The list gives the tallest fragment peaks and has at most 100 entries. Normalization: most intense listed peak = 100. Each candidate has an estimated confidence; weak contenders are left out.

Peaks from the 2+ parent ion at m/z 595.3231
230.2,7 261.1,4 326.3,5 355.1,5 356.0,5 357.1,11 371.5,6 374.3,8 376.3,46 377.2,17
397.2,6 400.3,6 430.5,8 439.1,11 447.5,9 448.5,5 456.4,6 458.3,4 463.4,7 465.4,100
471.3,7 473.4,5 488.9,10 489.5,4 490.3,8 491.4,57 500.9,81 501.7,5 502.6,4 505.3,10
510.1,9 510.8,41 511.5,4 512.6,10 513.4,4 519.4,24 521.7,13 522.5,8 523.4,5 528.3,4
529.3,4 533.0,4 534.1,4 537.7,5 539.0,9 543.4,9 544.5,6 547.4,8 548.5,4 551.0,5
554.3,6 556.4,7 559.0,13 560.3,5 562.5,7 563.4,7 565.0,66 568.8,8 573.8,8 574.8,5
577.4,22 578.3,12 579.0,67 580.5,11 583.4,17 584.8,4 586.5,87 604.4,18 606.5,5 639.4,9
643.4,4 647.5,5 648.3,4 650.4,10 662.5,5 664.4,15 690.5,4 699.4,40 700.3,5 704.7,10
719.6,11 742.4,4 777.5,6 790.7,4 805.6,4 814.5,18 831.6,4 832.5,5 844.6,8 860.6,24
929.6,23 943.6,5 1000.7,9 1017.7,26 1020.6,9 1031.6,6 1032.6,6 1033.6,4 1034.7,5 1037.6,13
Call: (+42.01)-M(+15.99)APLDLDK(+229.16) (98%)
Modified residues: acetylation on the N-terminus, oxidation on M1 and a TMT 6/10/11-plex tag on K8 | Theoretical neutral mass: 1188.6263 Da | Precursor error: +4.5 ppm | Residues whose order the peaks leave open: P3-L4
Assignments:
* 261.1 = b(2)
* 376.3 = y(1)
* 377.2 = y(1) isotope
* 465.4 = y(6)^2+
* 471.3 = b(4)
* 473.4 = y(2)-18
* 491.4 = y(2)
* 500.9 = y(7)^2+
* 586.5 = precursor-18^2+
* 604.4 = y(3)
* 699.4 = b(6)
* 700.3 = b(6) isotope
* 719.6 = y(4)
* 814.5 = b(7) or y(5)-18
* 929.6 = y(6)
* 1000.7 = y(7)

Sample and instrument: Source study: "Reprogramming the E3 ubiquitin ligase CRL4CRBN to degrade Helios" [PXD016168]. Species of origin: Homo sapiens. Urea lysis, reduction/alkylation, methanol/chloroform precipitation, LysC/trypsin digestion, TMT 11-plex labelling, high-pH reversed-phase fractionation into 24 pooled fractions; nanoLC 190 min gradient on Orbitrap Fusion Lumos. Experimental condition: run type: fraction series; strain: Jurkat; material: cells; health: T-cell acute lymphoblastic leukemia cell line; time: 4 hours; tmt channels: vehicle (DMSO) x3, ALV1 1 µM, ALV2 1 µM; fraction: 17. The peptides result from digestion with trypsin. Tandem mass spectra were obtained on Orbitrap Fusion Lumos by means of CID fragmentation. Low-resolution MS/MS; allow 0.5 m/z on fragment masses.